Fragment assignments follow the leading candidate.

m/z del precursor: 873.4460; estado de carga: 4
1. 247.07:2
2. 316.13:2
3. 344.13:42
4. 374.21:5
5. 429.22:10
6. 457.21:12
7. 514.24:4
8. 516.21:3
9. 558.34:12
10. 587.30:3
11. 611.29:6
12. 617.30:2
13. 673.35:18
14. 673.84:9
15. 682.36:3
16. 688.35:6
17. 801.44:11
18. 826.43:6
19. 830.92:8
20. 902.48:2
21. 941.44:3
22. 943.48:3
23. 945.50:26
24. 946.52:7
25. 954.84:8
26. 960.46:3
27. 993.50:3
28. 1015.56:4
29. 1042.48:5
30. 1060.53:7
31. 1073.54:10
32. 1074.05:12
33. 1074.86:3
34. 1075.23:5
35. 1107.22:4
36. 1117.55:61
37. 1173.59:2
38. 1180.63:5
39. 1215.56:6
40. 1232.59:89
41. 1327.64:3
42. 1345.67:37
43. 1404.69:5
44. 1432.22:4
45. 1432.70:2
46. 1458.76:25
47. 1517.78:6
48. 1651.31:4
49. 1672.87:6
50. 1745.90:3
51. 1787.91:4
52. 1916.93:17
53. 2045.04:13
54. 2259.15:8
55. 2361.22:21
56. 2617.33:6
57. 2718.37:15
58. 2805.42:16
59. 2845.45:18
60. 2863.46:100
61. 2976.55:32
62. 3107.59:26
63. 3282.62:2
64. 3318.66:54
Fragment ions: y(3) 374.21, y(5) 558.34, y(6) 673.35, y(7) 801.44, y(9) 945.50, y(10) 1060.53, y(11) 1117.55, y(14) 1458.76, y(16) 1672.87, y(17) 1787.91, y(18) 1916.93, y(19) 2045.04, y(19) 3+ 682.36, y(22) 2+ 1180.63, y(25) 2617.33, y(26) 2718.37, y(27) 2805.42, y(28) 3+ 954.84, y(32) 3318.66, b(5) 516.21, b(13) 1232.59, b(14) 1345.67, b(19) 2+ 960.46, b(21) 2+ 1073.54, b(22) 2259.15, y(12)-NH3 1215.56, y(28)-NH3 2845.45, y(32)-NH3 2+ 1651.31, b(6)-H2O 611.29, b(14)-H2O 1327.64, internal DM 247.07, internal PDM 344.13, internal PDML 457.21
Peptide: ATPDMLGSTGSITITKEDTIILN[Deamidated]GDGSKDAIAQR
Assignment confidence: 99%
Modifications: deamidation on N23; Chemical formula: C146H248N40O56S; Explained intensity: 64%; Cleavages seen: 24 of 33; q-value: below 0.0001; Protein: Heat shock protein 60 (SMACR_02337, A0A8S8ZTK5); Protein's organism: Sordaria macrospora; Observed mass: 3489.755 Da; Order not fixed by the main ion series: A1-T2, P3-M5, G10-I12, G26-S27, A30-I31, A32-R34

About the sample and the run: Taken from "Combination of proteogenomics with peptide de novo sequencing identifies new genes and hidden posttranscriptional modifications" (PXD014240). The specimen is from Sordaria macrospora. The sample: strain: R19027 (wild type); genotype: wild type; genome: PRJNA391581; material: mycelium; time: 7 days; medium: BMM liquid medium; method: trypsin digestion, pH 8. Proteolysis was carried out with trypsin.